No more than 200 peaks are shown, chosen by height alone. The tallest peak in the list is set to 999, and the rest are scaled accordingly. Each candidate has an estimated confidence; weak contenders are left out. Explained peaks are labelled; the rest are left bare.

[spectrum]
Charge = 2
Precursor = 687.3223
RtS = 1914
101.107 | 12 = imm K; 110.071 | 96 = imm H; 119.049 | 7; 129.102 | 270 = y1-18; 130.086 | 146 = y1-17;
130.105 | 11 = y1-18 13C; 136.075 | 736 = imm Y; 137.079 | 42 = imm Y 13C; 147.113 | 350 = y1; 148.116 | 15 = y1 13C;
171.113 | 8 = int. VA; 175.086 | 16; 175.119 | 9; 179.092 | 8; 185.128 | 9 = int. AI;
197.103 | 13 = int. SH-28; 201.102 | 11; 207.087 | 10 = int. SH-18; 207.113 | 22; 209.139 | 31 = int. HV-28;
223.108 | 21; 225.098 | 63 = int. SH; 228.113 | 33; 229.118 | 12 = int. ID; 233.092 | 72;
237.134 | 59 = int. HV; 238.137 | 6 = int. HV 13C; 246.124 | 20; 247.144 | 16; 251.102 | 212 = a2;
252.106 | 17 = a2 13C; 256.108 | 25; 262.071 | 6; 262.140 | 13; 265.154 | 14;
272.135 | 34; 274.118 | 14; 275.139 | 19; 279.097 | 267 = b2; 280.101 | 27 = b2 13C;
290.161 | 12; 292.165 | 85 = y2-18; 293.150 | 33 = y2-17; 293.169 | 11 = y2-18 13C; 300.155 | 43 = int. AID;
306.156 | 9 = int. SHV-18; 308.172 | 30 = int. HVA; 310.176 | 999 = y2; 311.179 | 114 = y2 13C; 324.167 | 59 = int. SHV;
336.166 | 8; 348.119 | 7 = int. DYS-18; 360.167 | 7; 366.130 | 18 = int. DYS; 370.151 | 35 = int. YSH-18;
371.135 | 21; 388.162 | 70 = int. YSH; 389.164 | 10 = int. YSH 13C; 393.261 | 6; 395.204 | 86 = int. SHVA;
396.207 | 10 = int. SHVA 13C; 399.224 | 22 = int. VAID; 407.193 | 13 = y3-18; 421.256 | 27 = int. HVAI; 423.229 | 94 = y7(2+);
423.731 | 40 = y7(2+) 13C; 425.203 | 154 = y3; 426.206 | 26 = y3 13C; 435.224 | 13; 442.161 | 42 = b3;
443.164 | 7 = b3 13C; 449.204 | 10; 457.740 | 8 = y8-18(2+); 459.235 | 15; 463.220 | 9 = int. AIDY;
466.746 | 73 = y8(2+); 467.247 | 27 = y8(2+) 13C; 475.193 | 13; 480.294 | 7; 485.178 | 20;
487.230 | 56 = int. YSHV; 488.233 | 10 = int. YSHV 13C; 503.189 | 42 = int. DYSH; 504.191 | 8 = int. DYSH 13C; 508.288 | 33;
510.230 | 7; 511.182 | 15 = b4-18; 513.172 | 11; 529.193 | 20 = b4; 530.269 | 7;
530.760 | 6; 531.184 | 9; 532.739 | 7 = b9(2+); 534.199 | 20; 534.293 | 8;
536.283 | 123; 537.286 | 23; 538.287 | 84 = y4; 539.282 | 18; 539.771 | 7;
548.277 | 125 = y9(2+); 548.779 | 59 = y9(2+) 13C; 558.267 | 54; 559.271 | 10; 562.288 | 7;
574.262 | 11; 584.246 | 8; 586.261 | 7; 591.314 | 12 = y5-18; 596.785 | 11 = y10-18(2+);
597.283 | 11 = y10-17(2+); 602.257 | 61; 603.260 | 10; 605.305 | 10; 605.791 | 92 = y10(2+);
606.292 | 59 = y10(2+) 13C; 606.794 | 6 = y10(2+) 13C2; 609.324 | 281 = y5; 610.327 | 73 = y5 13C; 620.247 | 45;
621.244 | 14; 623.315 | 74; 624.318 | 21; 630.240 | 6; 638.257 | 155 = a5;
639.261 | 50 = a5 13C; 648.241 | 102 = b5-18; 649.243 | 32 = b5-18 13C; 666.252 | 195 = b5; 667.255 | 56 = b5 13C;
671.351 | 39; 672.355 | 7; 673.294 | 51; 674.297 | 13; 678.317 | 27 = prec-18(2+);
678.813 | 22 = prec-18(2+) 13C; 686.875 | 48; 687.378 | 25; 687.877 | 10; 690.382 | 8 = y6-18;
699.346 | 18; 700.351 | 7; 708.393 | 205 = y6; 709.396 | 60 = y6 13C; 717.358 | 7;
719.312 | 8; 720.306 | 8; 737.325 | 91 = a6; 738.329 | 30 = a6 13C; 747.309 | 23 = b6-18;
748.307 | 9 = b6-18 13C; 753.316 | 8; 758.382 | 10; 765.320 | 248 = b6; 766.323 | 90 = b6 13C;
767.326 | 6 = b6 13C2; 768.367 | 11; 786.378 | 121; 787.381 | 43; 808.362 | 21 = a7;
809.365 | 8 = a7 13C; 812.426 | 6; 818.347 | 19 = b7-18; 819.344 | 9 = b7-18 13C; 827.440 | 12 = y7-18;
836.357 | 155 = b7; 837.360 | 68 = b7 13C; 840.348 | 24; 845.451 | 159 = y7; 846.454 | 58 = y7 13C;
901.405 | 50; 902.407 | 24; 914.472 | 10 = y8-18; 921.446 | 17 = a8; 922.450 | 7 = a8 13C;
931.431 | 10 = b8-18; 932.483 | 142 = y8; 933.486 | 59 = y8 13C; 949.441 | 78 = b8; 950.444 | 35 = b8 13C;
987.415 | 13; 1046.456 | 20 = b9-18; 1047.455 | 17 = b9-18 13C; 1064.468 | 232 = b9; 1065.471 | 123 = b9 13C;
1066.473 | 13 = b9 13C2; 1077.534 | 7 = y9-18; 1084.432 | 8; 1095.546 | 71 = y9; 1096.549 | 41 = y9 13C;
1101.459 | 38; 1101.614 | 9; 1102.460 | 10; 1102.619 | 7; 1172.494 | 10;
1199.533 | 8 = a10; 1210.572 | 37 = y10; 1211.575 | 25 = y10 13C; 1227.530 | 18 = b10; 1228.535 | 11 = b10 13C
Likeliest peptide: YDYSHVAIDYK
Assignment confidence: 0.99
Mods: none
Monoisotopic mass: 1372.6299 Da
Mass error: +0.1 ppm
Bond coverage: 10 of 10
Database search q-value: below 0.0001
Residues whose order the peaks leave open: none

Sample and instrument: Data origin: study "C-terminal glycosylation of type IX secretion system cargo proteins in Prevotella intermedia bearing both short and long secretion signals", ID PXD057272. Material from Prevotella intermedia ATCC 25611 = DSM 20706 was analysed. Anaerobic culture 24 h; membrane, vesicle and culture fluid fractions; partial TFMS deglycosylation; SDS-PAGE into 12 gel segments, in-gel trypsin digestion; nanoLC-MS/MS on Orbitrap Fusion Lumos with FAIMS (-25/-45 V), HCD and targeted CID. The sample: strain: ATCC 25611; medium: brain-heart infusion and tryptic soy broth with hemin, vitamin K and cysteine; time: 24 h growth. Digestion enzyme: trypsin. The data come from Orbitrap Fusion Lumos.